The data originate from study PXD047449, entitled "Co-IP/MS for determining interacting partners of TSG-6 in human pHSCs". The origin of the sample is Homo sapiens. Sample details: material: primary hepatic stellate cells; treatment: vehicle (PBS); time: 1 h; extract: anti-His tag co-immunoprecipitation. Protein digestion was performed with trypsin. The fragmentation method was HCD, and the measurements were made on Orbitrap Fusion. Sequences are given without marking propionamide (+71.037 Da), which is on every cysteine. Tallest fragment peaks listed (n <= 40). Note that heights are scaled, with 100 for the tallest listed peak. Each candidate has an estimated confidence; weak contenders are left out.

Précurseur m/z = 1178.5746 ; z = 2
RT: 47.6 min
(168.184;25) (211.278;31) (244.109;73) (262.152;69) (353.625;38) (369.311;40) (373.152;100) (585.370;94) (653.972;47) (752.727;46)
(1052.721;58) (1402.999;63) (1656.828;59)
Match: GWEVVESDLYAM[+15.9949]NFNPIISR
Reliability: fairly high
Protein match: NAD(P)H dehydrogenase [quinone] 1 (NQO1, P15559); Protein positions: 34-53; Protein's organism: Homo sapiens; Order not fixed by the main ion series: G1-W2, V4-N15, P16-I18, S19-R20
Assigned peaks: {"y2": 262.15, "y5": 585.37, "b2": 244.11, "b3": 373.15}